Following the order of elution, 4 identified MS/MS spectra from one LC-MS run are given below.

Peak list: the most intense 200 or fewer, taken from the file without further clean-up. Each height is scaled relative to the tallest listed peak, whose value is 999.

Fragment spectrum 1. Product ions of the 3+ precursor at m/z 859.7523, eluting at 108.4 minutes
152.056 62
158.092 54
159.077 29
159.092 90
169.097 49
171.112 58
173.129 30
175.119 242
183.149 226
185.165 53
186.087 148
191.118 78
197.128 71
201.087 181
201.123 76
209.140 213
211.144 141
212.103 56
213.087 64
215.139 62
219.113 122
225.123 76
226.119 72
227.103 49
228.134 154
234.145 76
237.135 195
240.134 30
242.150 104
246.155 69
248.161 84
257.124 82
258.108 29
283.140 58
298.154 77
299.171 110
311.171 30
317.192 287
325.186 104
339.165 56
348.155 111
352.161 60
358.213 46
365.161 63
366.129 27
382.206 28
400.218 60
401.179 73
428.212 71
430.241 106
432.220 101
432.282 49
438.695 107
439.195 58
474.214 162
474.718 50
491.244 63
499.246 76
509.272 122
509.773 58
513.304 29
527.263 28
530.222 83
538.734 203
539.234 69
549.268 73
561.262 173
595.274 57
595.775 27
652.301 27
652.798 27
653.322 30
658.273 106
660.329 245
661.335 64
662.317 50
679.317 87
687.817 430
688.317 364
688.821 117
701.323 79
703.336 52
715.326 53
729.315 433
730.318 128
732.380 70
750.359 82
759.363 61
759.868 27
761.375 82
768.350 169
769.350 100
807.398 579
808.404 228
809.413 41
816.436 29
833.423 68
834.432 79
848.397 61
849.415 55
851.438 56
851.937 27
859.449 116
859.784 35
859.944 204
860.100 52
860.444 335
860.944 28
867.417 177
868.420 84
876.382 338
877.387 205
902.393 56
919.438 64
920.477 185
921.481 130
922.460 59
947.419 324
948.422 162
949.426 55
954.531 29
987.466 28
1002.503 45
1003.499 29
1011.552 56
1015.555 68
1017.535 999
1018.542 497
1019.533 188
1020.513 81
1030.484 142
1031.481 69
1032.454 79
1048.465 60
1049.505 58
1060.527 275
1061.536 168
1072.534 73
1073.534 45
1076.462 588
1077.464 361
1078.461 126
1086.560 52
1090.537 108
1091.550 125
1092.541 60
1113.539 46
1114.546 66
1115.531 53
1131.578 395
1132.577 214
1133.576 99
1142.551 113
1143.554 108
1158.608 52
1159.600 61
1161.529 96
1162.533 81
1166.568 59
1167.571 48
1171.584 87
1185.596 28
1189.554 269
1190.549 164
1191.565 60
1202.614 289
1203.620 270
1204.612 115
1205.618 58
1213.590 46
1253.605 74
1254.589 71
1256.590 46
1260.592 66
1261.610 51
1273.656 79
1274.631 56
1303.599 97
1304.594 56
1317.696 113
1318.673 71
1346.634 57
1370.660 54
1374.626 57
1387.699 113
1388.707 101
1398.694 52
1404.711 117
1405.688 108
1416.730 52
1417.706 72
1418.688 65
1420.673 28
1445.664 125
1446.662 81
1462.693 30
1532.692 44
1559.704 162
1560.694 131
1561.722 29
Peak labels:
- 248.161: y2
- 432.282: y4
- 834.432: y7
- 1060.527: y9
- 1416.730: y12
- 1113.539: y19²⁺
- 237.135: b2
- 352.161: b3
- 653.322: b6
- 768.350: b7
- 867.417: b8
- 1030.484: b9
- 1161.529: b10
- 1260.592: b11
- 759.363: b13²⁺
- 849.415: b8-H2O
- 1370.660: b12-H2O
- 750.359: b13-H2O²⁺
- 209.140: a2
- 159.092: imm W
- 759.868: b13²⁺+i
- 769.350: b7+i
- 868.420: b8+i
- 1031.481: b9+i
- 1061.536: y9+i
- 1162.533: b10+i
Plausible peptides:
- HVDSTLDVYMVKEPEWTDALTK: fairly high
Mass error: -4.6 ppm
Apparently also in the isolation window: REDEQAFAELNAANPIFVEDAAR (3+, m/z 859.41): y1 175.119, y2 246.155, y3 317.192, b3 401.179, y4 432.220, b4 530.222, y5 561.262, y6 660.329, b6 729.315, y7 807.398, b7 876.382, y8 920.477, b8 947.419, y9 1017.535, b9 1076.462, y10 1131.578, b10 1189.554, y11 1202.614, y12 1273.656, b12 1374.626, y13 1387.699, b13 1445.664, b14 1559.704

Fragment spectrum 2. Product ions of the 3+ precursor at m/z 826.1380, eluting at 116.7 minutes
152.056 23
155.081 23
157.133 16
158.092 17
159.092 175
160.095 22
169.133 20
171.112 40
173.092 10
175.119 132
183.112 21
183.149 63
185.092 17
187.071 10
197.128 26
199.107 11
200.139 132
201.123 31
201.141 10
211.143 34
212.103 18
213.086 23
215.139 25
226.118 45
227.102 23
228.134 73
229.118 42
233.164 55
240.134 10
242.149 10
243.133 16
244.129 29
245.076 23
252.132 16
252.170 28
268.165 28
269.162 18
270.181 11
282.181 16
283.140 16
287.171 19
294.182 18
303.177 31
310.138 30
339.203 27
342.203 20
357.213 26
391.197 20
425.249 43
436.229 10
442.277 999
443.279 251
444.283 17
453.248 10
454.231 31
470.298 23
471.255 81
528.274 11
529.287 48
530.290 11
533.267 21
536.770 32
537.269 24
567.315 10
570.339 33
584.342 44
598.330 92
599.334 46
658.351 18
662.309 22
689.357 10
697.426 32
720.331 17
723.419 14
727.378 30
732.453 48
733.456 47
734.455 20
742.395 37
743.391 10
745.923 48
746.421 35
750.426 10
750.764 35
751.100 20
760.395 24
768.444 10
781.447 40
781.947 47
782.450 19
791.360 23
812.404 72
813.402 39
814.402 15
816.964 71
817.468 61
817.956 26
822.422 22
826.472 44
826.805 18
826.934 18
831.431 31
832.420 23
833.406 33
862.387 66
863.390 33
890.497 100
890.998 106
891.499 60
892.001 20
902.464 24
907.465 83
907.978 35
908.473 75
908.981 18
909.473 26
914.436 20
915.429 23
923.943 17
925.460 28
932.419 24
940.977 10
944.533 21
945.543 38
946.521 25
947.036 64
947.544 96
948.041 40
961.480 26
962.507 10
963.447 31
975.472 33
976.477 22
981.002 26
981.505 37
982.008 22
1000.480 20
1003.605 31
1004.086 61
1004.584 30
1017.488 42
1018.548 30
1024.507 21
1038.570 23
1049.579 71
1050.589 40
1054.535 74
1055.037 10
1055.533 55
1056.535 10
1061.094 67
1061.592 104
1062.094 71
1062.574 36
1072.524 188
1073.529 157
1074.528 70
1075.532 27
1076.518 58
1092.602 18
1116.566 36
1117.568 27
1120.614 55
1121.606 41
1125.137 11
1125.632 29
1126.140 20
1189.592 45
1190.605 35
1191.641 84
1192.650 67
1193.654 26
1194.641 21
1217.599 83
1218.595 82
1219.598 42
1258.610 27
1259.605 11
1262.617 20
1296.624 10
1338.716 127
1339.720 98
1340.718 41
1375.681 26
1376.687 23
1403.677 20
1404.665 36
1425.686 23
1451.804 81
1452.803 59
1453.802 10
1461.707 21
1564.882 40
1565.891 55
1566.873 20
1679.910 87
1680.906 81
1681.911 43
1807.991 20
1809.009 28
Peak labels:
- 175.119: y1
- 442.277: y4
- 745.923: y15²⁺
- 781.447: y16²⁺
- 816.964: y17²⁺
- 890.497: y18²⁺
- 947.036: y19²⁺
- 1061.094: y21²⁺
- 1125.137: y22²⁺
- 750.426: y22³⁺
- 228.134: b2
- 471.255: b4
- 584.342: b5
- 697.426: b6
- 768.444: b15²⁺
- 158.092: y1-NH3
- 425.249: y4-NH3
- 339.203: b3-NH3
- 453.248: b4-H2O
- 454.231: b4-NH3
- 567.315: b5-NH3
- 1194.641: b12-NH3
- 200.139: a2
- 226.118: internal PAG
- 240.134: internal AAP
- 268.165: internal PGI
- 342.203: internal DLL
- 357.213: internal LKD
- 470.298: internal LKDL
- 201.141: a2+i
- 443.279: y4+i
- 444.283: y4+2i
- 746.421: y15²⁺+i
- 781.947: y16²⁺+i
- 782.450: y16²⁺+2i
- 817.468: y17²⁺+i
- 890.998: y18²⁺+i
- 891.499: y18²⁺+2i
- 892.001: y18²⁺+3i
- 947.544: y19²⁺+i
- 948.041: y19²⁺+2i
- 1061.592: y21²⁺+i
- 1062.094: y21²⁺+2i
Plausible peptides:
- NLKDLLFAAPAGARPTLGLDPGIR: fairly high
Mass error: -1.6 ppm

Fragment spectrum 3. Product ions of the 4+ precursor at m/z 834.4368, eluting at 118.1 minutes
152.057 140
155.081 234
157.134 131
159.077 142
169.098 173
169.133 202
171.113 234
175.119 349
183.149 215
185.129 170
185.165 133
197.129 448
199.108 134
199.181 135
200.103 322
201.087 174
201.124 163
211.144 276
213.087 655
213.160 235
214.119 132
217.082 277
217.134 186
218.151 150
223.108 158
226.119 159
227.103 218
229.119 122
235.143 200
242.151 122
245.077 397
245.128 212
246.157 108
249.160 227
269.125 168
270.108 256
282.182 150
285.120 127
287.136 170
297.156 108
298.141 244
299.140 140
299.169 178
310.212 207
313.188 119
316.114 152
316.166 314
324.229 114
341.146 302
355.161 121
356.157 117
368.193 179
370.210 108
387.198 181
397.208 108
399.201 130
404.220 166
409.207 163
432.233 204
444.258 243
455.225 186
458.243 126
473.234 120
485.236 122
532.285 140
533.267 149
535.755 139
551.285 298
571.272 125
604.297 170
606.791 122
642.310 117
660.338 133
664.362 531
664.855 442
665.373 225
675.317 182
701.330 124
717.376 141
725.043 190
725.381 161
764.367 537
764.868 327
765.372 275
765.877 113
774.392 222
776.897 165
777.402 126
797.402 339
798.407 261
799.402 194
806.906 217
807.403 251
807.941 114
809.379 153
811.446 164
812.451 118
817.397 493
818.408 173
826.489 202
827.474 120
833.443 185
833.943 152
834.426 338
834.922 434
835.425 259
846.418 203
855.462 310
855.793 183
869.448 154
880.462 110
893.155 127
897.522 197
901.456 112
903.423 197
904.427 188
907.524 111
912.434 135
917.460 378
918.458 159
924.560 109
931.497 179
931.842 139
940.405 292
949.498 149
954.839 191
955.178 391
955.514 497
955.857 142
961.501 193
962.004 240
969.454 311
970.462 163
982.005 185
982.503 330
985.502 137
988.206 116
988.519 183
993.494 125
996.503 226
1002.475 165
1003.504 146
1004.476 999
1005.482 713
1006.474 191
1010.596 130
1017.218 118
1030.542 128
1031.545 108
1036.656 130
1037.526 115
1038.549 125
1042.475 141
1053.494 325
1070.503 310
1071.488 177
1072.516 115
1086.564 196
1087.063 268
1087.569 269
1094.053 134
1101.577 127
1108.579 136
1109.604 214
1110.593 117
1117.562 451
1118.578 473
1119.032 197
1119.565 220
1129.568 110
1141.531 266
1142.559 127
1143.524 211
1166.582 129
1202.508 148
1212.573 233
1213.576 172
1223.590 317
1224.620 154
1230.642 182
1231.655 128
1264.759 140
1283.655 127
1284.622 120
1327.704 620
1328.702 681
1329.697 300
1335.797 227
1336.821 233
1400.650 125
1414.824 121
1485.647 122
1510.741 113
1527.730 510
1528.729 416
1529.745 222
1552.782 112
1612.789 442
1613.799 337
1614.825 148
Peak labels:
- 175.119: y1
- 246.157: y2
- 532.285: y5
- 660.338: y6
- 797.402: y7
- 399.201: y7²⁺
- 912.434: y8
- 969.454: y9
- 485.236: y9²⁺
- 1070.503: y10
- 535.755: y10²⁺
- 1141.531: y11
- 571.272: y11²⁺
- 1212.573: y12
- 606.791: y12²⁺
- 642.310: y13²⁺
- 1527.730: y15
- 764.367: y15²⁺
- 954.839: y28³⁺
- 200.103: b3
- 287.136: b4
- 473.234: b6
- 1030.542: b32³⁺
- 269.125: b4-H2O
- 356.157: b5-H2O
- 455.225: b6-H2O
- 1110.593: b13-H2O
- 764.868: y15²⁺+i
- 765.372: y15²⁺+2i
- 765.877: y15²⁺+3i
- 798.407: y7+i
- 955.178: y28³⁺+i
- 955.514: y28³⁺+2i
- 955.857: y28³⁺+3i
- 970.462: y9+i
- 1213.576: y12+i
- 1528.729: y15+i
- 1529.745: y15+2i
Plausible peptides:
- AGASSVADISVIGRPSILIPFAAATGDHQTANAR: fairly high
Mass error: -7.4 ppm

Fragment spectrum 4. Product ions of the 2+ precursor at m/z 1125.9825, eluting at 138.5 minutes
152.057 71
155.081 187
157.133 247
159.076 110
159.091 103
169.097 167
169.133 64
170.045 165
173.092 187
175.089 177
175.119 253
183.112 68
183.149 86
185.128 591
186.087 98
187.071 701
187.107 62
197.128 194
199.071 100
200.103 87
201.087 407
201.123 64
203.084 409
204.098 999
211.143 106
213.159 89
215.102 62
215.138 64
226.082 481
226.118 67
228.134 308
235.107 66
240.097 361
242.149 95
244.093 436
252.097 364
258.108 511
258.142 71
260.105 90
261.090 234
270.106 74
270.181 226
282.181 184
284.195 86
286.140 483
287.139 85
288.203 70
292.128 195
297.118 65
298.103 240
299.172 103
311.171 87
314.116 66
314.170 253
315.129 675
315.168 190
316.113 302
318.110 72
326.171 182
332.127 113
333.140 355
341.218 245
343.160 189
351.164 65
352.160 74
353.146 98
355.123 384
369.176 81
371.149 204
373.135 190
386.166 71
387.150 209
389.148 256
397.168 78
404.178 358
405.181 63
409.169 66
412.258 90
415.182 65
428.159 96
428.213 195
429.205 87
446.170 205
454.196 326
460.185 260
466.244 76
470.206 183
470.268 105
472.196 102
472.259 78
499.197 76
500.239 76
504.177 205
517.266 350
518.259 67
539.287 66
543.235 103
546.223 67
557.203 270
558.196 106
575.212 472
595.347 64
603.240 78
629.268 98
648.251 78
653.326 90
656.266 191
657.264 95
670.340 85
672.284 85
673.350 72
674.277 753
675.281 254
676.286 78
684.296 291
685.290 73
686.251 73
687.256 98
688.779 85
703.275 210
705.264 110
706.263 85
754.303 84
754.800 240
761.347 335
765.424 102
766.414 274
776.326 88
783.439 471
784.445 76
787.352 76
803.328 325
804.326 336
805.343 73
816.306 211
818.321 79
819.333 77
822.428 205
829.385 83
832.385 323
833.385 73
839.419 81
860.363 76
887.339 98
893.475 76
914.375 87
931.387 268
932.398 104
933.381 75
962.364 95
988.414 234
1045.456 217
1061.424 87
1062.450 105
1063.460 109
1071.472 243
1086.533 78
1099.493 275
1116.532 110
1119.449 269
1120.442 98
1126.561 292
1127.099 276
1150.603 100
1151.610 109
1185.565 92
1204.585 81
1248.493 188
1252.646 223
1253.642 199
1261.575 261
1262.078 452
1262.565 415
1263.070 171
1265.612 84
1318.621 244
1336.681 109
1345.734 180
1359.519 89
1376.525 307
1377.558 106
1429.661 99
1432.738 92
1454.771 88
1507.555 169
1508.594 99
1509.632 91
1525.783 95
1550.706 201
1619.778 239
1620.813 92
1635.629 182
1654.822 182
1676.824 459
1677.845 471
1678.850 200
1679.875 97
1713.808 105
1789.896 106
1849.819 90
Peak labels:
- 204.098: y2
- 333.140: y3
- 404.178: y4
- 517.266: y5
- 673.350: y7
- 203.084: b2
- 332.127: b3
- 460.185: b4
- 575.212: b5
- 674.277: b6
- 803.328: b7
- 931.387: b8
- 988.414: b9
- 1119.449: b10
- 1248.493: b11
- 1376.525: b12
- 1507.555: b13
- 1635.629: b15
- 186.087: y2-H2O
- 187.071: y2-NH3
- 315.129: y3-H2O
- 316.113: y3-NH3
- 386.166: y4-H2O
- 387.150: y4-NH3
- 500.239: y5-NH3
- 314.116: b3-H2O
- 557.203: b5-H2O
- 558.196: b5-NH3
- 656.266: b6-H2O
- 1359.519: b12-NH3
- 175.089: a2
- 228.134: internal AGV
- 260.105: internal MAG
- 270.181: internal GVL
- 284.195: internal VLA
- 314.170: internal LAE
- 318.110: internal GME
- 341.218: internal AGVL
- 343.160: internal QDV
- 355.123: internal EQD-H2O
- 373.135: internal EQD
- 389.148: internal MEQ
- 428.213: internal LAEN
- 446.170: internal EQGM
- 504.177: internal MEQD
- 405.181: y4+i
- 657.264: b6-H2O+i
- 675.281: b6+i
- 676.286: b6+2i
- 804.326: b7+i
- 932.398: b8+i
Plausible peptides:
- AMEQDVEQGMEQMAGVLAENA: high
Mass error: -4.4 ppm

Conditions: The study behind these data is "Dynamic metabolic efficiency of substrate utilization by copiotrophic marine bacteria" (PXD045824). Species listed for the study: Alteromonas macleodii and Ruegeria pomeroyi DSS-3. Sample details: strain: DSS-3; material: cells; medium: glucose + acetate. Digest: trypsin. The peptides were measured on Orbitrap Fusion.